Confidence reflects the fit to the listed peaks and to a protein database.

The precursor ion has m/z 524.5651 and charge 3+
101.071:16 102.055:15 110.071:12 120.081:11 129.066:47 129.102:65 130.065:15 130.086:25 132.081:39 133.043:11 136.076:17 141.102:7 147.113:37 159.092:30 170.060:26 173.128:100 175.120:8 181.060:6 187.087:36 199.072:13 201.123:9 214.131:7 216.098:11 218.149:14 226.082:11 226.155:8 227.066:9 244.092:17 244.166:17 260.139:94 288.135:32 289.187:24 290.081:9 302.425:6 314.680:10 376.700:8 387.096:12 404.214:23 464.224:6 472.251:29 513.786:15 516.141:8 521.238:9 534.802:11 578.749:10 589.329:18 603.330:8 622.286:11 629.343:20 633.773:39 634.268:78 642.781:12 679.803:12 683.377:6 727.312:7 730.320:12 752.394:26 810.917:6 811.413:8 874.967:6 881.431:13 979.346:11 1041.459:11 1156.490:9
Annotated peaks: 101.071 [Imm-Q], 102.055 [Imm-E], 129.102 [y1-H2O], 130.086 [y1-NH3], 133.043 [Imm-C(cam)], 136.076 [Imm-Y], 147.113 [y1], 159.092 [Imm-W], 201.123 [y2-NH3], 216.098 [internal QD-CO], 218.149 [y2], 244.092 [internal QD], 260.139 [a2], 288.135 [b2], 289.187 [y3], 290.081 [internal C(+57.02)E], 376.700 [y6²⁺], 404.214 [y4], 521.238 [y8²⁺], 578.749 [y9²⁺], 589.329 [y5], 633.773 [y10-H2O²⁺], 634.268 [y10-NH3²⁺], 642.781 [y10²⁺], 727.312 [y11-NH3²⁺], 752.394 [y6], 881.431 [y7], 1041.459 [y8], 1156.490 [y9]
Best candidate: TWQDC(+57.02)EYK(+57.02)DAAK
P(correct): 90%
Elemental formula: C67H98N18O24S
Theoretical neutral mass: 1570.6722 Da
Mass error: +0.8 ppm

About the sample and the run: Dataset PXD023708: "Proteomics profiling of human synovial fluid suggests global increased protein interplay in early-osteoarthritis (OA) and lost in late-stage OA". organism=Homo sapiens. Conditions of this sample: material: synovial fluid; clinical group: knee osteoarthritis. The proteins had been digested by trypsin. Recorded with HCD fragmentation (instrument: Q Exactive HF-X).